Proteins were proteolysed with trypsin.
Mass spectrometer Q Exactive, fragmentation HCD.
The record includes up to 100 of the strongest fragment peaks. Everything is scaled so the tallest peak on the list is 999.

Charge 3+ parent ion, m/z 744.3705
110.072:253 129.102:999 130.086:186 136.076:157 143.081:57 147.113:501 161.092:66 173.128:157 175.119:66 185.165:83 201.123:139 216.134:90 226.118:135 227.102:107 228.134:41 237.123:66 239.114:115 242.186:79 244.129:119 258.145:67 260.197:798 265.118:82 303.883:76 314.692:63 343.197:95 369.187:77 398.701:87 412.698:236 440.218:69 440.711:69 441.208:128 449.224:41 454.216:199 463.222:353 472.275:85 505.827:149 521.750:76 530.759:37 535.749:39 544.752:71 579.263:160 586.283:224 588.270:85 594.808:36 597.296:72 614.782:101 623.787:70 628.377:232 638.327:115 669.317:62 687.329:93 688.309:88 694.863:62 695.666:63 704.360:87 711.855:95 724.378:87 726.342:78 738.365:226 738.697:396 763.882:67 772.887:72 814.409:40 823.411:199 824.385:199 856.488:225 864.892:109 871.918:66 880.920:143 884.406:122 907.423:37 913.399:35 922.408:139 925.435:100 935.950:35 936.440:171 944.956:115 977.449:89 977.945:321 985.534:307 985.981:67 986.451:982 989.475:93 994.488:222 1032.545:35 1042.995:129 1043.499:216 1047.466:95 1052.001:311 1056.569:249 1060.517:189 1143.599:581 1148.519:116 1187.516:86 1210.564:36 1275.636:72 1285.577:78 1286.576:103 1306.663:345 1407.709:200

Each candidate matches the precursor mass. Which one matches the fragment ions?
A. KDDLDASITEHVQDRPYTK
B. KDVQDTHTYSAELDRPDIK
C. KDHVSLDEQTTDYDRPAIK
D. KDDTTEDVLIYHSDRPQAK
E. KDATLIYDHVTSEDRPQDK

Candidate B: KDVQDTHTYSAELDRPDIK.

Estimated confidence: near certain, 99%
Interpreted peaks:
110.072  Imm-H
129.102  y1-H2O
130.086  y1-NH3
136.076  Imm-Y
147.113  y1
216.134  a2
226.118  b2-H2O
227.102  b2-NH3
228.134  VQ internal
237.123  TY-CO internal
239.114  TH internal
242.186  y2-H2O
244.129  b2
260.197  y2
265.118  TY internal
314.692  y5^2
343.197  b3
369.187  DRP internal
412.698  b7^2
454.216  b8-H2O^2
463.222  b8^2
472.275  y4
535.749  b9-H2O^2
544.752  b9^2
579.263  b10-H2O^2
586.283  b5
588.270  b10^2
614.782  b11-H2O^2
623.787  b11^2
628.377  y5
669.317  b6-H2O
687.329  b6
688.309  b12^2
704.360  y12^2
738.365  precursor-H2O^3
738.697  precursor-NH3^3
763.882  y13-H2O^2
772.887  y13^2
814.409  y14-H2O^2
823.411  y14^2
824.385  b7
856.488  y7
880.920  y15^2
907.423  b8-H2O
925.435  b8
935.950  y16-H2O^2
936.440  y16-NH3^2
944.956  y16^2
977.449  b17-H2O^2
977.945  b17-NH3^2
985.534  y8
985.981  y17-NH3^2
986.451  b17^2
994.488  y17^2
1042.995  b18^2
1043.499  b18^2 isotope
1052.001  y18^2
1056.569  y9
1143.599  y10
1306.663  y11
1407.709  y12